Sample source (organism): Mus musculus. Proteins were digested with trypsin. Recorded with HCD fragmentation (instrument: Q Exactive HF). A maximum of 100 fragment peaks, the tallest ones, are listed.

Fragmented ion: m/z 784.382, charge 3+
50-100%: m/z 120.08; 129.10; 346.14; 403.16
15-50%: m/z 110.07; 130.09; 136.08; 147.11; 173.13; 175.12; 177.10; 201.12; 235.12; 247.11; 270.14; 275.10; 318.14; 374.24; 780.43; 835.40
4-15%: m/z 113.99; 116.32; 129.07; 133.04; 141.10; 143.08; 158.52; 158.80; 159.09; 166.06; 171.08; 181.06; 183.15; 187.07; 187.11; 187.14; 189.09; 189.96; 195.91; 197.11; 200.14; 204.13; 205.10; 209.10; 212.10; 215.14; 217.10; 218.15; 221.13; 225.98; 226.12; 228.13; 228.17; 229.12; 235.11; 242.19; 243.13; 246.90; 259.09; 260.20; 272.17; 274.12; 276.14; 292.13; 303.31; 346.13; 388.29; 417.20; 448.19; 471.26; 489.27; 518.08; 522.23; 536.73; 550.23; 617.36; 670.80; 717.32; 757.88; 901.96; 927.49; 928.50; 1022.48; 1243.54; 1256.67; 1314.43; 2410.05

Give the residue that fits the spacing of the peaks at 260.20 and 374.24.
Peak-to-peak difference 114.04; matches asparagine (N), residue mass 114.04.

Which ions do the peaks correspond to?
- 120.08: immonium F
- 129.10: y_1-H2O
- 346.14: b_3
- 403.16: b_4
- 247.11: a_2
- 136.08: immonium Y
- 177.10: GF-CO internal
- 318.14: a_3
- 147.11: y_1
- 130.09: y_1-NH3
- 201.12: TV internal
- 780.43: y_6
- 275.10: b_2
- 374.24: y_3
- 173.13: TV-CO internal
- 1256.67: y_10
- 200.14: NI-CO internal
- 617.36: y_5
- 129.07: AG internal
- 417.20: STVE internal
- 259.09: EE internal
- 489.27: y_4
- 229.12: VE internal
- 927.49: y_7
- 346.13: EES internal
- 550.23: b_5
- 292.13: YAG internal
- 522.23: a_5
- 228.13: NI internal
- 189.09: ST internal
- 242.19: y_2-H2O
- 757.88: y_12++
- 260.20: y_2
- 171.08: ST-H2O internal
- 205.10: GF internal
- 276.14: AGF internal
- 471.26: y_4-H2O

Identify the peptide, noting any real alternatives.
(pyro)-QYAGFSTVEESNKFYKDNIK, 99%

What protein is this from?
Methylmalonyl-CoA mutase, mitochondrial (Mmut, P16332), residues 107 to 126.

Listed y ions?
y1, y2, y3, y4, y5, y6, y7, y10 and y12.

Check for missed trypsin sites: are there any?
The number of missed sites is 2: after K13 and K16.